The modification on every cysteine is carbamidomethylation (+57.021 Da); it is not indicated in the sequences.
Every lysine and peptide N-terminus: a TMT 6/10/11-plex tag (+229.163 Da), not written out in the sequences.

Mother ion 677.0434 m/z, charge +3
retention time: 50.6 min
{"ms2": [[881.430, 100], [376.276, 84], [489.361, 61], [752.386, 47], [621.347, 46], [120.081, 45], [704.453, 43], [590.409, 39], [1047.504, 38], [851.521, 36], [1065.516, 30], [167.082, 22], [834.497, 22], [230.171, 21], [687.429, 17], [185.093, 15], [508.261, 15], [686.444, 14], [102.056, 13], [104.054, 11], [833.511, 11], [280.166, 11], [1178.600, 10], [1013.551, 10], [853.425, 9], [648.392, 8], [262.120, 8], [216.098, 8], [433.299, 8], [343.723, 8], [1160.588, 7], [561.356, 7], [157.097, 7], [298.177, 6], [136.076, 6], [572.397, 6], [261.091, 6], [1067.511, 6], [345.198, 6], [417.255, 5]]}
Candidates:
1. DYIMEPSIFNTLK, 99%
Modified residues: only the fixed ones | Formula: C88[13C]8H151N17[15N]2O26S | Monoisotopic mass: 2028.1007 Da | Mass error: +3.8 ppm | Intensity explained: 95% | Observed mass: 2028.108 Da
Fragment assignments: 881.430 is b5, 376.276 is y1, 489.361 is y2, 752.386 is b4, 621.347 is b3, 120.081 is immonium F, 704.453 is y4, 590.409 is y3, 1047.504 is b7-H2O, 851.521 is y5, 1065.516 is b7, 167.082 is internal PS-H2O, 834.497 is y5-NH3, 230.171 is tag ion, 687.429 is y4-NH3, 185.093 is internal PS, 508.261 is b2, 686.444 is y4-H2O, 102.056 is immonium E, 104.054 is immonium M, 833.511 is y5-H2O, 280.166 is internal PSI-H2O, 1178.600 is b8, 262.120 is internal FN, 216.098 is internal NT, 343.723 is y4-H2O^2+, 1160.588 is b8-H2O, 157.097 is internal PS-CO, 298.177 is internal PSI, 136.076 is immonium Y, 572.397 is y3-H2O, 261.091 is internal ME, 345.198 is b1, 417.255 is y5-H2O^2+

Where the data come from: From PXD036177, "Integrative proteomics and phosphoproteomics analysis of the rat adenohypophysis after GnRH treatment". The sample under study is from Rattus norvegicus. Conditions of this sample: material: adenohypophysis; multiplexed conditions: negative control and GnRH (gonadorelin) treated. Enzymatic digestion was performed using trypsin. Fragmentation by HCD; spectra measured on Q Exactive HF.